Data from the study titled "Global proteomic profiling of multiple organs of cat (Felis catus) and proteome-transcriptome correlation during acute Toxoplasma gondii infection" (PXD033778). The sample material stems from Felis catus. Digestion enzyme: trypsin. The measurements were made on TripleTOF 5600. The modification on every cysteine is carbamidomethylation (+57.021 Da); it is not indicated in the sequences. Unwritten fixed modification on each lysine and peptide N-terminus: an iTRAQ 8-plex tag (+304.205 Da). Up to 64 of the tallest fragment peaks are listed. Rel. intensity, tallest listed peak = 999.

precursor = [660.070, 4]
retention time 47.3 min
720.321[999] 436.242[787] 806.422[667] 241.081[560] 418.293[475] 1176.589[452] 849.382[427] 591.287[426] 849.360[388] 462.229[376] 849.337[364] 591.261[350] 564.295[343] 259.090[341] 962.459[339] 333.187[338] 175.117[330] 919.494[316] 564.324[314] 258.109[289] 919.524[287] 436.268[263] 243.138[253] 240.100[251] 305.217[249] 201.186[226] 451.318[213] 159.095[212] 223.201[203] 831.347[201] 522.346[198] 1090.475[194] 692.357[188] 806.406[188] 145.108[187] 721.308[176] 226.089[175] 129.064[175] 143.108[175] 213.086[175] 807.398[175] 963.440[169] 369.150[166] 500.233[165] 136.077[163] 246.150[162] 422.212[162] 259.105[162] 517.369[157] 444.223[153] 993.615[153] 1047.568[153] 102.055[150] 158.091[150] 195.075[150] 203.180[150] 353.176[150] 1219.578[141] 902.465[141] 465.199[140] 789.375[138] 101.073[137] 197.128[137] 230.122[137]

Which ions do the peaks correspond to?
ion	m/z
y1	175.117
y3	333.187
y4	462.229
y6	720.321
y7	849.360
y8	962.459
b3	692.357
b4	806.406
b5	919.494
b6	1047.568
b7	1176.589
y1-NH3	158.091
y4-H2O	444.223
y7-H2O	831.347
b4-NH3	789.375
b5-NH3	902.465
internal QELE	500.233
E immonium	102.055

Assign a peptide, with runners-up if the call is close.
1) MQQNIQELEEQLEEEESAR (99%)